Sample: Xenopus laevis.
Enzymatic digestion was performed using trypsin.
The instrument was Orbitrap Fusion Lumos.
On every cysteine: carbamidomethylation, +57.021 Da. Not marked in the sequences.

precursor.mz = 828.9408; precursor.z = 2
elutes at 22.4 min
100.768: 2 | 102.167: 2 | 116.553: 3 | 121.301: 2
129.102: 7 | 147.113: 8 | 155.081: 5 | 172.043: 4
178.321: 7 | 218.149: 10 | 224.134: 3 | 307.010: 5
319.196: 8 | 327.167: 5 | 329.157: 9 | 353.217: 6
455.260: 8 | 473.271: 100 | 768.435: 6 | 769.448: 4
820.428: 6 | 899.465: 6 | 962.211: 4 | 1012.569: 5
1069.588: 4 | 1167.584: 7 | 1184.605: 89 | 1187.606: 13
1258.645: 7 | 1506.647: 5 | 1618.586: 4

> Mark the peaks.
y1 +K = 147.113, y2 +A = 218.149, y3 +T = 319.196, y5 +PG = 473.271, b3 +RGD = 329.157, b7 = 768.435, b8 +M = 899.465, b9 +L = 1012.569, b10 +G = 1069.588, b11 +D = 1184.605, y1-H2O = 129.102, y5-H2O = 455.260, b11-NH3 = 1167.584, precursor-NH3²⁺ = 820.428, internal-PG = 155.081, internal-PGTA = 327.167

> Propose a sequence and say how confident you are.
{"RGDVNLLMLGDPGTAK": "firm"}